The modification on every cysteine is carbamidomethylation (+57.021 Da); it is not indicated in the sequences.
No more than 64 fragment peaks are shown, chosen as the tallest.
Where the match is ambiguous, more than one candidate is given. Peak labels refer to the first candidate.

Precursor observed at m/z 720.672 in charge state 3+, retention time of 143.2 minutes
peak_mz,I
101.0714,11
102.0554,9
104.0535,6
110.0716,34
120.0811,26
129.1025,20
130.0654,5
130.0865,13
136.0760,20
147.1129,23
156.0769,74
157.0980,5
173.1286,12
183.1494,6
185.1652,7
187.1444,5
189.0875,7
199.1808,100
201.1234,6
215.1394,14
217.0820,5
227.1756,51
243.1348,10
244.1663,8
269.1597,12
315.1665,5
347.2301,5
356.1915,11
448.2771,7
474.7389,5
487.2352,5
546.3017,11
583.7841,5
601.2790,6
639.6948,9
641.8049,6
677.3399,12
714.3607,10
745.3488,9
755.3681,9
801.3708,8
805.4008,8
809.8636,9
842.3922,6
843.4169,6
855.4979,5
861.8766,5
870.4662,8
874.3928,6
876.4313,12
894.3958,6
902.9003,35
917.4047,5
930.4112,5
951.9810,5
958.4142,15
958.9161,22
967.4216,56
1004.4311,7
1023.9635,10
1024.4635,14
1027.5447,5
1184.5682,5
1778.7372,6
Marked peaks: 156.0769 is y1; 269.1597 is y2; 356.1915 is y3; 487.2352 is y4; 601.2790 is y5; 917.4047 is y8; 1004.4311 is y9; 745.3488 is y13 2+; 809.8636 is y14 2+; 874.3928 is y15 2+; 967.4216 is y17 2+; 1023.9635 is y18 2+; 227.1756 is b2; 1027.5447 is b9; 958.4142 is y17-H2O 2+; 958.9161 is y17-NH3 2+; 894.3958 is b16-NH3 2+; 199.1808 is a2; 173.1286 is int. SI-CO; 189.0875 is int. ES-CO; 201.1234 is int. SI; 215.1394 is int. LE-CO; 217.0820 is int. ES; 243.1348 is int. LE; 101.0714 is imm(Q); 102.0554 is imm(E); 104.0535 is imm(M); 110.0716 is imm(H); 1024.4635 is y18 2+ M+1
First choice: LLEGEESRLESGMQNMSIH - 0.99
PTMs: none
Intensity explained: 62%
Bond coverage: 13 of 18
Organism: Homo sapiens
Order not shown by the fragments: E3-G4, S7-L9, G12-Q14

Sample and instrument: Sample: Homo sapiens. Sample conditions: method: Q Exactive, LC-MS/MS. Peptide fragmentation: HCD.